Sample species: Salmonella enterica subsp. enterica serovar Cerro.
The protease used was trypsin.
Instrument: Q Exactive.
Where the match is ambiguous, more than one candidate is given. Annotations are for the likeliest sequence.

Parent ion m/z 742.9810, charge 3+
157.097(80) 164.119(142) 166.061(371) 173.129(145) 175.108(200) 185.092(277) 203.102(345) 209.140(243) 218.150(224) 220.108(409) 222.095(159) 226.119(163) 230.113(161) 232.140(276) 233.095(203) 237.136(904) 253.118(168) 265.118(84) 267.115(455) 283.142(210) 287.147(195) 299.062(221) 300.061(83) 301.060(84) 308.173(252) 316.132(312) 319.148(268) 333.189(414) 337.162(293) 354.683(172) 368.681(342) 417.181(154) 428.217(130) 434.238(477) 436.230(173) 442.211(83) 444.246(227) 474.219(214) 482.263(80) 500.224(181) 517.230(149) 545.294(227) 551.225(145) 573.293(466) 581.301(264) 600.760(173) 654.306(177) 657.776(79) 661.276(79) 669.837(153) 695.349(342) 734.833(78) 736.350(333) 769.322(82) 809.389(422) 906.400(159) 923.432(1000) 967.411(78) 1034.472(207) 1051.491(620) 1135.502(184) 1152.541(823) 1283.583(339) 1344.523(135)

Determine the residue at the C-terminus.
Alanine, i.e. A.

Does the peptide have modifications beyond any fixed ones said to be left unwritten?
No, nothing to report.

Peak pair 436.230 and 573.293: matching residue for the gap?
Difference 137.063, in line with histidine (H) (residue mass 137.059).

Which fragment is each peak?
237.136 is b2; 573.293 is b5; 368.681 is b6(2+); 736.350 is b6; 337.162 is int HAQ; 319.148 is y6-NH3(2+); 308.173 is b3; 209.140 is a2; 545.294 is a5; 474.219 is int HAQH; 287.147 is b5(2+); 500.224 is int AQHY; 654.306 is y6; 600.760 is b10(2+); 436.230 is b4; 253.118 is y2; 1344.523 is y13; 442.211 is b7(2+); 769.322 is y7; 482.263 is y4; 657.776 is b11(2+)

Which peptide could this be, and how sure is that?
VHAQHYFSDDNGSDGDKTYA
ID confidence: 99%

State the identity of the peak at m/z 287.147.
It is b5(2+) at m/z 287.147: the first 5 residues (VHAQH), charge 2+.

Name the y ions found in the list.
y2, y4, y6, y7 and y13.

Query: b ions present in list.
b2, b3, b4, b5, b6, b7, b10 and b11.

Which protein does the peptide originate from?
Outer membrane porin protein OmpD (ompD, P37592, Salmonella typhimurium), residues 38 to 57; the same sequence is also encoded elsewhere (other genes: 2).